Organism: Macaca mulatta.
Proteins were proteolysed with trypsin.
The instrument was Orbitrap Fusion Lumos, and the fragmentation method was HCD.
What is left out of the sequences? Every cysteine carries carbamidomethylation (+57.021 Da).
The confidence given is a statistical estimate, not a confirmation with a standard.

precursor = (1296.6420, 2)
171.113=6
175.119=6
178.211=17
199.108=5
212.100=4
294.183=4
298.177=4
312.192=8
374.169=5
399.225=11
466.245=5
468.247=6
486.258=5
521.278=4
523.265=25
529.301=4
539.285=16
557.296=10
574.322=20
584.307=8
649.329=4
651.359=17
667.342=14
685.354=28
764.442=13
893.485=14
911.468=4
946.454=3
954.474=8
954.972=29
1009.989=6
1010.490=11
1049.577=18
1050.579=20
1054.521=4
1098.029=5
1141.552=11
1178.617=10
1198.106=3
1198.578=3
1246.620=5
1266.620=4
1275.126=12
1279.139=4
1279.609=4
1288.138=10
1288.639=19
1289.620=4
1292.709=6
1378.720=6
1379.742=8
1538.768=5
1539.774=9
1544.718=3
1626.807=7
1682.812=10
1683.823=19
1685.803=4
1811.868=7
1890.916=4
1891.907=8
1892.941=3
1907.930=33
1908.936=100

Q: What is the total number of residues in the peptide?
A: Residue count: 25.

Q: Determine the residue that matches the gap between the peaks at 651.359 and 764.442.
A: The gap comes to 113.083. The residue that fits is leucine or isoleucine (L/I), residue mass 113.084.

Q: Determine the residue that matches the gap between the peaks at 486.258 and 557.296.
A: Difference 71.038, in line with alanine (A) (residue mass 71.037).

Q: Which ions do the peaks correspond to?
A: a2 at 171.113; y1 at 175.119; b2 at 199.108; b3-H2O at 294.183; internal PLS at 298.177; b3 at 312.192; internal SSAQ at 374.169; b4 at 399.225; y4 at 466.245; b5-H2O at 468.247; b5 at 486.258; y5 at 523.265; a6 at 529.301; b6-H2O at 539.285; b6 at 557.296; internal PLSSAQ at 584.307; y6 at 651.359; b7-H2O at 667.342; b7 at 685.354; y7 at 764.442; y8 at 893.485; y18++ at 954.474; y19-NH3++ at 1009.989; y19-NH3++ isotope at 1010.490; y10 at 1049.577; y10 isotope at 1050.579; b11 at 1054.521; y11 at 1178.617; prec-NH3++ at 1288.138; prec-NH3++ isotope at 1288.639; y13 at 1378.720; y14 at 1538.768; y14 isotope at 1539.774; y16 at 1682.812; y16 isotope at 1683.823; y18-NH3 at 1890.916; y18-NH3 isotope at 1891.907; y18 at 1907.930

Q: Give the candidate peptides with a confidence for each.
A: TPLSSAQPQGSCSLEGVEIKGGSFR, probability 99%